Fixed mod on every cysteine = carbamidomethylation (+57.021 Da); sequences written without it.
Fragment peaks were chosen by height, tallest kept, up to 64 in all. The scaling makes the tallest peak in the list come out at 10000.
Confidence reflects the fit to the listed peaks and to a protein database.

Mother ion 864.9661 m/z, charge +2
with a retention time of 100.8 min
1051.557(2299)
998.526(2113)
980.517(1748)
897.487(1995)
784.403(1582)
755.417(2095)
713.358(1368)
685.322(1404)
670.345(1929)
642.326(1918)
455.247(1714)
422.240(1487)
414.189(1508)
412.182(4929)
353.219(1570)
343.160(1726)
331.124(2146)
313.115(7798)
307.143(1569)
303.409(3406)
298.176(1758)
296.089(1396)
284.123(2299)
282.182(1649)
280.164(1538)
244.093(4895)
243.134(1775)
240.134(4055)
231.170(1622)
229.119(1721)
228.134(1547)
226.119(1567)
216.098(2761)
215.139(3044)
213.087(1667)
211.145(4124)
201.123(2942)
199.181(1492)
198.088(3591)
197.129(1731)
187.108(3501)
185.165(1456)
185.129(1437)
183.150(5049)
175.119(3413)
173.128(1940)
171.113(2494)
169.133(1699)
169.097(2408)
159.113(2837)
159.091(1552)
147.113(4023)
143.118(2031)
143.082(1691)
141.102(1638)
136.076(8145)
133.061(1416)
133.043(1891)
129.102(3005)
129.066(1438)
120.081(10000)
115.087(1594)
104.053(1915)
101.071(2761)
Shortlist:
* AAPLSLCALTAVDQSVL - 0.90
Modified residues: only the fixed ones
Formula: C75H129N19O25S
Theoretical neutral mass: 1727.9128 Da
Error: +2.8 ppm
Matched intensity: 16%
Bond coverage: 7 of 16
Observed mass: 1727.918 Da
Peak annotations:
1051.557(2299) (b11-H2O)
998.526(2113) (b10)
980.517(1748) (b10-H2O)
897.487(1995) (b9)
784.403(1582) (b8)
755.417(2095) (unknown)
713.358(1368) (unknown)
685.322(1404) (unknown)
670.345(1929) (unknown)
642.326(1918) (unknown)
455.247(1714) (unknown)
422.240(1487) (b5-H2O)
414.189(1508) (unknown)
412.182(4929) (unknown)
353.219(1570) (b4)
343.160(1726) (unknown)
331.124(2146) (unknown)
313.115(7798) (unknown)
307.143(1569) (unknown)
303.409(3406) (unknown)
298.176(1758) (unknown)
296.089(1396) (unknown)
284.123(2299) (unknown)
282.182(1649) (unknown)
280.164(1538) (unknown)
244.093(4895) (unknown)
243.134(1775) (unknown)
240.134(4055) (b3)
231.170(1622) (y2)
229.119(1721) (unknown)
228.134(1547) (unknown)
226.119(1567) (unknown)
216.098(2761) (unknown)
215.139(3044) (unknown)
213.087(1667) (unknown)
211.145(4124) (unknown)
201.123(2942) (unknown)
199.181(1492) (unknown)
198.088(3591) (unknown)
197.129(1731) (unknown)
187.108(3501) (unknown)
185.165(1456) (unknown)
185.129(1437) (unknown)
183.150(5049) (unknown)
175.119(3413) (unknown)
173.128(1940) (unknown)
171.113(2494) (unknown)
169.133(1699) (unknown)
169.097(2408) (unknown)
159.113(2837) (unknown)
159.091(1552) (unknown)
147.113(4023) (unknown)
143.118(2031) (unknown)
143.082(1691) (b2)
141.102(1638) (unknown)
136.076(8145) (unknown)
133.061(1416) (unknown)
133.043(1891) (imm(C(cam)))
129.102(3005) (unknown)
129.066(1438) (unknown)
120.081(10000) (unknown)
115.087(1594) (a2)
104.053(1915) (unknown)
101.071(2761) (imm(Q))

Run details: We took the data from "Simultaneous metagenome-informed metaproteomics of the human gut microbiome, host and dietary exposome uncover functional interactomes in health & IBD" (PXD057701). Species listed for the study: Homo sapiens and Mus musculus. Digested with trypsin. Fragmentation by HCD.